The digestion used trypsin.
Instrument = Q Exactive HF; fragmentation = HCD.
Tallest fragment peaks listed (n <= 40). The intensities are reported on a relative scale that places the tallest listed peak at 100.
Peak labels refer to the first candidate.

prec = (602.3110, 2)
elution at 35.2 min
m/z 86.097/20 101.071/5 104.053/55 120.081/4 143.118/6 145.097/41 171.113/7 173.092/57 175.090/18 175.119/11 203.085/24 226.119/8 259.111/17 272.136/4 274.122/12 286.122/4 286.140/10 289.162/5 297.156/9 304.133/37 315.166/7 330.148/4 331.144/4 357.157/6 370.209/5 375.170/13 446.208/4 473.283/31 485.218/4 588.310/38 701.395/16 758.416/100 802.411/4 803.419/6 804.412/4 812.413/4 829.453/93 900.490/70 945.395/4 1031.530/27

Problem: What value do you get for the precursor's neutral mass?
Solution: The calculation (m/z − 1.00728) × 2 returns 1202.607 Da.

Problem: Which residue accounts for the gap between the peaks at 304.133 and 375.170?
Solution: A gap of 71.037 fits alanine (A), residue mass 71.037.

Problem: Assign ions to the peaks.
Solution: 175.119 (y1), 289.162 (y2), 473.283 (y4), 588.310 (y5), 701.395 (y6), 758.416 (y7), 829.453 (y8), 900.490 (y9), 1031.530 (y10), 173.092 (b2), 304.133 (b3), 375.170 (b4), 446.208 (b5), 272.136 (y2-NH3), 286.122 (b3-H2O), 357.157 (b4-H2O), 485.218 (b6-H2O), 145.097 (a2), 143.118 (int(GI-CO)), 171.113 (int(GI)), 175.090 (int(AM-CO)), 203.085 (int(AM)), 274.122 (int(AMA)), 286.140 (int(GID)), 331.144 (int(MAAG)), 86.097 (imm(L/I)), 104.053 (imm(M))

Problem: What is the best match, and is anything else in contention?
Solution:
- TAMAAGIDAINR (0.99)

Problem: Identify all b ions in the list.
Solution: b2, b3, b4 and b5.